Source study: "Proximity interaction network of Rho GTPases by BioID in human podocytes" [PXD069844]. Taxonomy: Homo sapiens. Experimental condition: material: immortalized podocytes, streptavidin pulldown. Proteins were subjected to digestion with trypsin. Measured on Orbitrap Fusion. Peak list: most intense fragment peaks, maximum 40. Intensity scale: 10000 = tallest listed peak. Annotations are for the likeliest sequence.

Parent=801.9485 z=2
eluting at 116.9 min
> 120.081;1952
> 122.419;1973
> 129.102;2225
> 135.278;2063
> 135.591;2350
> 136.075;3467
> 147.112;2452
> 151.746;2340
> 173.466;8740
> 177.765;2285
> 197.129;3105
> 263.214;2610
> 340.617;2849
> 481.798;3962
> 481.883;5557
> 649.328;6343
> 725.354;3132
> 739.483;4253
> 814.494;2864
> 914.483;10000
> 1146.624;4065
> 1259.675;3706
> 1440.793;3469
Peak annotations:
ion	m/z
y1 +K	147.11
y10	1146.62
y11 +L	1259.68
b2 +VP	197.13
y1-H2O	129.10
Imm-F	120.08
Imm-Y	136.08
Top candidate: VPFLSSLEGHIYLK
Posterior probability: 0.90
Monoisotopic mass: 1601.8817 Da | Precursor mass error: +0.4 ppm | Cleavages seen: 4 of 13 | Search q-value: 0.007 | Source protein: Anillin (ANLN, Q9NQW6) | Taxon: Homo sapiens | Neutral mass: 1601.882 Da